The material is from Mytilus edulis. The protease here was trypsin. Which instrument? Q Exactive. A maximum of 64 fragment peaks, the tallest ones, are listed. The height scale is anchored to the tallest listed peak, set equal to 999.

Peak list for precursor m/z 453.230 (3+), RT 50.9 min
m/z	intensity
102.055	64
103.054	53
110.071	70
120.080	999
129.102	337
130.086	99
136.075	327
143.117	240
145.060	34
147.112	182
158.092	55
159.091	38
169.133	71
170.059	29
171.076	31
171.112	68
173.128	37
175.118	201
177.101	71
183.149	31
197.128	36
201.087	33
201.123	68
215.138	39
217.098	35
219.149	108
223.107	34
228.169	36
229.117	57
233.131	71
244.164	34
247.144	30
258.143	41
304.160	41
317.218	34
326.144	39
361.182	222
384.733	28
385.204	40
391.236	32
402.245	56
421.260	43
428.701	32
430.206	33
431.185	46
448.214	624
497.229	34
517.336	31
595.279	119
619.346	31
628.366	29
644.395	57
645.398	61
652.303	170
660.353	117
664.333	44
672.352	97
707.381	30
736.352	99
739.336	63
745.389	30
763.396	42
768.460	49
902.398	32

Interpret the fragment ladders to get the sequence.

Precursor (3+) at m/z 453.230: neutral mass 1356.668 Da.

y ladder from the C-terminus, baseline water + proton = 19.018:
y1 175.118: +156.100 = R
y2 304.160: +129.042 = E
y3 361.182: +57.022 = G
y4 448.214: +87.032 = S
y5 595.279: +147.065 = F
y6 652.303: +57.024 = G
y7 739.336: +87.033 = S
y8 902.398: +163.062 = Y
Spacing between the final y ion and MH+: 455.28 = an unresolved gap

b series (read from the N-terminus; start 1.007, a proton):
b2 228.169: +227.162 = a gap that fits K + V (order open)
b 619.346: +391.177 = an unresolved gap
b 763.396: +144.050 = a gap that fits G + S (order open)

Across the two ladders, b 228.169 to the complement of y 902.398: 228.12 = a gap that fits D + L/I, or E + V (order open)

These steps get as far as (227.162 Da)(228.12 Da)YSGFSGER, leaving the gaps open.

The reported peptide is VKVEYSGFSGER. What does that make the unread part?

- VK: calculated 227.163, observed 227.162
- VE: calculated 228.111, observed 228.12
The peptide's calculated mass is 1356.667 Da.

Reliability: 98%
Peak identities: {"175.118": "y(1) +R", "304.160": "y(2) +E", "361.182": "y(3) +G", "448.214": "y(4) +S", "595.279": "y(5) +F", "652.303": "y(6) +G", "739.336": "y(7) +S", "902.398": "y(8) +Y", "228.169": "b(2) +VK", "619.346": "b(5) +VEY", "763.396": "b(7) +SG", "158.092": "y(1)-NH3", "430.206": "y(4)-H2O", "431.185": "y(4)-NH3", "745.389": "b(7)-H2O", "145.060": "internal-SG", "201.123": "internal-VE-CO", "229.117": "internal-VE", "102.055": "imm. E", "120.080": "imm. F", "136.075": "imm. Y"}